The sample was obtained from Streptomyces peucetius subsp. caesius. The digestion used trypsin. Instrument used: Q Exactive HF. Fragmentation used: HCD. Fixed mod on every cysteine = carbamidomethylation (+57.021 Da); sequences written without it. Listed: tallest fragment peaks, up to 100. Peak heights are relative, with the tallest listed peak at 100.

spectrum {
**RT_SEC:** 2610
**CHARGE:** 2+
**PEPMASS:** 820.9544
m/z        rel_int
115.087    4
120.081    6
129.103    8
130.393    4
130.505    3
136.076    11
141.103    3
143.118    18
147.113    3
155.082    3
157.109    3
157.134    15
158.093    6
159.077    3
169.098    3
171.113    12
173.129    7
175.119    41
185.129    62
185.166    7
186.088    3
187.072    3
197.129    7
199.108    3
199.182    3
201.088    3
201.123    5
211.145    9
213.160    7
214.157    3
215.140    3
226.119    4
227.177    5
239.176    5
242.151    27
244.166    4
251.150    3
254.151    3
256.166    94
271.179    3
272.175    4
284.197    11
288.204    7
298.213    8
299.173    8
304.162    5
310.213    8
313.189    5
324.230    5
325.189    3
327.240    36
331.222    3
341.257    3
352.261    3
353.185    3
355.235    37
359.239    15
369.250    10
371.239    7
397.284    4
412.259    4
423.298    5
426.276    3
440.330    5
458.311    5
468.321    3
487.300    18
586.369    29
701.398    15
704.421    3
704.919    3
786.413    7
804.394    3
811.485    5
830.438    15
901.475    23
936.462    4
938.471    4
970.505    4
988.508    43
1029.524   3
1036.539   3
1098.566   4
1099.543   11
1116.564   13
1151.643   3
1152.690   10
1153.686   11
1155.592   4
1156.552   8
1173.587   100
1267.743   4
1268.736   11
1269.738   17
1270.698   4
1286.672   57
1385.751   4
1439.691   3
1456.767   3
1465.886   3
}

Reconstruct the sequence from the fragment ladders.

A neutral mass of 1639.894 Da follows from the precursor at m/z 820.9544 with charge 2+.

y ladder as read from the C-terminus, with water plus a proton (19.018) as the base:
y1 175.119: +156.101 = R
y2 288.204: +113.085 = L/I
y3 359.239: +71.035 = A
y4 458.311: +99.072 = V
y5 586.369: +128.058 = Q
y6 701.398: +115.029 = D
y7 830.438: +129.040 = E
y8 901.475: +71.037 = A
y9 988.508: +87.033 = S
y10 1116.564: +128.056 = Q
y11 1173.587: +57.023 = G
y12 1286.672: +113.085 = L/I
y13 1385.751: +99.079 = V
Whole peptide (MH+) minus the last y ion: 255.15 = possibly R + V

b ladder, starting at 1.007 for a proton, read from the N-terminus:
b2 185.129: +184.122 = possibly A + L/I
b3 256.166: +71.037 = A
b4 355.235: +99.069 = V
b5 468.321: +113.086 = L/I

Together the steps give {184.122}AVLGQSAEDQVALR, with each open stretch written as its mass. Read L as L or I.

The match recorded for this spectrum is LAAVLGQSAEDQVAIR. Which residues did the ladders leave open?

184.122 = LA (calculated 184.121)
Its calculated mass is 1639.889 Da, and the precursor gives 1639.894.

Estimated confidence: 99%
Peak identities: 1173.59 y11, 256.17 b3, 185.13 b2, 1286.67 y12, 988.51 y9, 175.12 y1, 355.24 b4, 327.24 a4, 586.37 y5, 242.15 AAV internal, 901.48 y8, 143.12 AV-CO internal, 157.13 a2, 830.44 y7, 359.24 y3, 701.40 y6, 1116.56 y10, 171.11 AV internal, 1099.54 y10-NH3, 284.20 AVL internal, 1156.55 y11-NH3, 299.17 LGQ internal, 185.17 VL-CO internal, 288.20 y2, 213.16 VL internal, 158.09 y1-NH3, 458.31 y4, 1385.75 y13, 412.26 QVAI internal, 1098.57 y10-H2O, 970.51 y9-H2O, 468.32 b5, 186.09 GQ internal, 201.09 AE internal, 271.18 y2-NH3, 1456.77 y14, 159.08 SA internal, 157.11 y1-H2O